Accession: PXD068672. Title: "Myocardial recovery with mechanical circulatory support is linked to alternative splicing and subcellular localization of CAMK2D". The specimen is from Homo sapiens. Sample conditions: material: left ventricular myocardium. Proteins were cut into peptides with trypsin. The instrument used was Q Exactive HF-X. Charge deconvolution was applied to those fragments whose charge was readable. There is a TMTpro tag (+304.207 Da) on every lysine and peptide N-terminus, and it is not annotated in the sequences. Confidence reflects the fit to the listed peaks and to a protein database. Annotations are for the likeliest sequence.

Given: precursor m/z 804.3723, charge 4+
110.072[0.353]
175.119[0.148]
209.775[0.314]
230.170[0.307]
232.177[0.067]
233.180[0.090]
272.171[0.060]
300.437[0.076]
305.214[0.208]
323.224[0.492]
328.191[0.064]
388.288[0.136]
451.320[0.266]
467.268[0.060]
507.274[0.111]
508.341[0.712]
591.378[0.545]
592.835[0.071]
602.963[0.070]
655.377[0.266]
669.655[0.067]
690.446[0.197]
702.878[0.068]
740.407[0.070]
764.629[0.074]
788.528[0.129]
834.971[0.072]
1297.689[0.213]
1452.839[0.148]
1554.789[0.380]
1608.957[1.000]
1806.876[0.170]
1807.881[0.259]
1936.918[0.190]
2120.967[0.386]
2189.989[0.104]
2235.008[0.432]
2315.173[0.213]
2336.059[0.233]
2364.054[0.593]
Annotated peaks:
y(1) +K 451.320
y(2) +G 508.341
y(3) +M[Oxidation] 655.377
y(3)++ 328.191
b(2) +SD 507.274
b(6) 1297.689
b(8) +QE 1554.789
b(10) +HD 1806.876
b(10)+++ 602.963
y(3)-CH4SO 591.378
y(4)-CH4SO 690.446
H immonium 110.072
cleaved tag 305.214
b(10) iso1 1807.881
Candidate: SDKENDQEHDES[Phospho]DNEVM[Oxidation]GK [90%]
PTMs: phosphorylation on S12 and oxidation on M17
Monoisotopic mass: 3213.4591 Da
Intensity explained: 41%
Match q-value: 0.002
From protein: Oxysterol-binding protein-related protein 8 (OSBPL8, Q9BZF1)
Residues: 331-349
Species: Homo sapiens
Measured neutral mass: 3213.460 Da
Order taken from the database: S1-D2, K3-D6, Q7-E8, H9-D10, E11-V16